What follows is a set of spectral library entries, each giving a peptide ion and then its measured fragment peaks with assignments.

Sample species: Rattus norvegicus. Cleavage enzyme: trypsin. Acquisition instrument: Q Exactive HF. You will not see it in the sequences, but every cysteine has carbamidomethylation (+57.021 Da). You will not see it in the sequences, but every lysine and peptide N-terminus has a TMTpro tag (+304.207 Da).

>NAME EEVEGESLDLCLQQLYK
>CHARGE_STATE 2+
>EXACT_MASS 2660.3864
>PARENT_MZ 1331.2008
138.055;2, 230.170;9, 232.177;3, 233.180;7
305.214;9 cleaved tag, 316.150;2 internal SLD, 388.287;4, 402.180;2 internal CLQ
406.262;3 a1, 434.256;17 b1, 451.319;41 y1, 535.304;4 a2
563.299;25 b2, 614.383;45 y2, 634.372;7 a3, 662.368;25 b3
727.467;30 y3, 763.415;4 a4, 791.409;34 b4, 838.499;8 y4-NH3
848.431;10 b5, 855.525;23 y4, 949.478;6 a6, 966.559;8 y5-NH3
977.474;33 b6, 983.583;18 y5, 1036.510;2 a7, 1046.496;6 b7-H2O
1064.505;20 b7, 1096.667;13 y6, 1149.594;4 a8, 1159.579;10 b8-H2O
1177.590;14 b8, 1209.648;3, 1239.676;2 y7-NH3, 1256.699;17 y7
1274.606;5 b9-H2O, 1292.617;50 b9, 1369.783;18 y8, 1377.708;2 a10
1387.692;2 b10-H2O, 1405.702;22 b10, 1474.722;6, 1484.809;10 y9
1537.735;5 a11, 1548.719;2, 1565.731;16 b11, 1587.809;3
1598.897;4, 1679.818;10, 1685.928;8, 1696.839;4
1807.875;9, 1824.899;2, 1871.992;6, 1935.934;8
2001.035;3, 2049.018;6, 2212.089;2, 2502.258;6
2506.269;5, 2627.360;2, 2644.375;22, 2662.393;100
How sure: 99%

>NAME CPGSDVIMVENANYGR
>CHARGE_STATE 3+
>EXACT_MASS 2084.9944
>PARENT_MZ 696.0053
110.071;4, 136.076;4 imm Y, 158.092;2 y1-NH3, 169.133;2
175.119;5 y1, 186.087;2 internal NA, 187.107;3, 203.121;6 internal MV-CO
217.137;4 internal IM-CO, 230.170;2, 231.116;2 internal MV, 232.140;4 y2
245.132;2 internal IM, 305.214;3 cleaved tag, 323.225;3, 339.130;5
357.140;16 internal PGSD, 374.236;2, 378.177;2 y3-NH3, 395.203;4 y3
437.250;3 a1, 451.319;10, 456.208;2 internal PGSDV, 465.244;50 b1
492.220;3 y4-NH3, 509.246;6 y4, 548.300;3, 562.297;3 b2
564.403;6, 580.283;8 y5, 619.319;11 b3, 661.383;5
677.299;4 y6-NH3, 678.357;2 a4, 678.409;7, 694.326;25 y6
706.350;9 b4, 727.467;4, 729.383;4, 803.367;7 b5-H2O
805.359;3 y7-H2O, 806.343;5 y7-NH3, 815.457;5, 820.374;3
821.377;100 b5, 823.369;44 y7, 832.484;5, 834.337;3
856.508;2, 874.440;2, 886.494;3, 892.442;6
892.451;3 a6, 903.519;3, 905.410;3 y8-NH3, 920.445;56 b6
922.437;41 y8, 974.557;2, 985.553;2, 1033.530;18 b7
1036.451;5 y9-NH3, 1053.477;49 y9, 1164.570;4 b8, 1166.561;18 y10
How sure: 99%

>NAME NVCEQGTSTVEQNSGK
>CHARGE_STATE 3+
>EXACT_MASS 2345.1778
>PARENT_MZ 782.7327
159.076;5 internal GT, 171.076;8, 173.128;7 internal TV-CO, 201.123;7 internal TV
229.118;6 internal VE, 230.170;7, 233.180;6, 240.098;15 internal EQ-H2O
258.108;11 internal EQ, 270.145;5, 290.080;5 internal CE, 305.214;10 cleaved tag
311.132;7, 388.288;8, 419.257;24 b1, 451.320;28 y1
490.331;9 a2, 508.341;71 y2, 518.325;59 b2, 535.352;7
577.362;6 y3-H2O, 587.347;18, 595.373;76 y3, 650.362;6 a3
678.356;76 b3, 692.389;22 y4-NH3, 709.416;73 y4, 716.389;17
779.403;11 a4, 803.421;7, 807.398;100 b4, 819.462;12 y5-H2O
820.448;27 y5-NH3, 824.425;13, 837.474;30 y5, 907.462;8 a5
931.480;17, 935.456;84 b5, 948.506;10 y6-H2O, 949.493;20 y6-NH3
966.517;53 y6, 975.455;6 b6-NH3, 992.478;91 b6, 1047.514;16
1065.530;8 a7, 1065.585;9 y7, 1074.513;6, 1075.510;10 b7-H2O
1093.525;65 b7, 1144.535;15, 1162.546;22 b8-H2O, 1166.632;5 y8
1180.558;16 b8, 1201.556;7, 1219.564;6, 1227.572;26
1245.582;26, 1263.595;38 b9-H2O, 1281.606;15 b9, 1362.661;11 b10-H2O
1380.674;8 b10, 1509.717;10 b11, 1564.857;10, 2282.259;5
How sure: 99%

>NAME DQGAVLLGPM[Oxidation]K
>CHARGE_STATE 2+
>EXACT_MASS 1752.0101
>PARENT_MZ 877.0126
110.071;2, 138.055;4, 168.065;2, 204.086;3
230.170;9, 232.177;3, 233.180;6, 276.216;3
305.214;7 cleaved tag, 323.225;3, 348.256;3, 376.288;2
388.288;3, 420.241;18 b1, 451.319;13 y1, 520.305;2 a2
548.299;7 b2, 603.378;3, 605.321;7 b3, 631.409;19 y3-CH4SO
648.363;7 a4, 676.358;28 b4, 688.431;42 y4-CH4SO, 695.408;12 y3
747.431;10 a5, 752.429;28 y4, 757.472;2, 774.429;2
775.426;48 b5, 801.515;19 y5-CH4SO, 836.007;3, 860.515;5 a6
865.513;11 y5, 888.510;51 b6, 914.598;16 y6-CH4SO, 973.600;4 a7
978.596;9 y6, 1001.594;40 b7, 1013.668;5 y7-CH4SO, 1058.616;20 b8
1077.665;3 y7, 1084.703;2 y8-CH4SO, 1141.726;4 y9-CH4SO, 1205.722;2 y9
1238.705;2 b10-CH4SO, 1252.759;2, 1269.785;4 y10-CH4SO, 1299.722;2
1333.785;2 y10, 1384.812;2, 1456.847;2, 1459.857;3
1510.864;2, 1513.876;4, 1527.880;32, 1531.893;42
1577.872;2, 1591.879;13, 1595.893;17, 1671.994;3
1689.017;100, 1735.005;2, 1737.992;3, 1753.016;44 precursor
How sure: 99%